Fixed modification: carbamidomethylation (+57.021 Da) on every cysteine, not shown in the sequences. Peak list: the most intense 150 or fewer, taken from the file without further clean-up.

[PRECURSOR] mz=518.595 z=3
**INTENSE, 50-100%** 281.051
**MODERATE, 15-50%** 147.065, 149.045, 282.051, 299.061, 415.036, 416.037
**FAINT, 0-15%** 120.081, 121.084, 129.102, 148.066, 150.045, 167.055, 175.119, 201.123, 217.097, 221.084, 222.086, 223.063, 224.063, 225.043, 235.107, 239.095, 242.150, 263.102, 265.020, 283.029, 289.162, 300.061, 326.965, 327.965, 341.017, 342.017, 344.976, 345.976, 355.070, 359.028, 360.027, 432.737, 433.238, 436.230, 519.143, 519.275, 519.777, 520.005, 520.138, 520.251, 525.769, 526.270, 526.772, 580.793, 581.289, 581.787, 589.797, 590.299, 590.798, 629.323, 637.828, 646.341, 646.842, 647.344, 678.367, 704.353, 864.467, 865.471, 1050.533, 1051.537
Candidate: FDLQGESVNKFNR
Reliability: 90%
Modifications: none
Monoisotopic mass: 1552.7634 Da
Backbone bonds with an ion: 8 of 12
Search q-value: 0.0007
Measured neutral mass: 1552.763 Da
Stretches of unproven order: F1-D2, G5-E6, S7-V8, N9-K10
Peak labels:
m/z 120.081: immonium F
m/z 121.084: immonium F isotope
m/z 175.119: y1+
m/z 235.107: a2+
m/z 263.102: b2+
m/z 289.162: y2+
m/z 432.737: y7++
m/z 433.238: y7++ isotope
m/z 436.230: y3+
m/z 525.769: y9++
m/z 526.270: y9++ isotope
m/z 526.772: y9++ 2nd isotope
m/z 580.793: y10-H2O++
m/z 581.289: y10-NH3++
m/z 581.787: y10-NH3++ isotope
m/z 589.797: y10++
m/z 590.299: y10++ isotope
m/z 590.798: y10++ 2nd isotope
m/z 637.828: y11-NH3++
m/z 646.341: y11++
m/z 646.842: y11++ isotope
m/z 647.344: y11++ 2nd isotope
m/z 678.367: y5+
m/z 864.467: y7+
m/z 865.471: y7+ isotope
m/z 1050.533: y9+
m/z 1051.537: y9+ isotope

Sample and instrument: Proteins briefly run into SDS-PAGE, excised as a single band, trypsin-digested; peptides analysed by LC-MS/MS on an Orbitrap Astral. Sample conditions: material: biological traces on historical clothing; extract: SDS-PAGE single band, trypsin digest. Digestion was done with trypsin. The experiment used Orbitrap Astral as its mass spectrometer.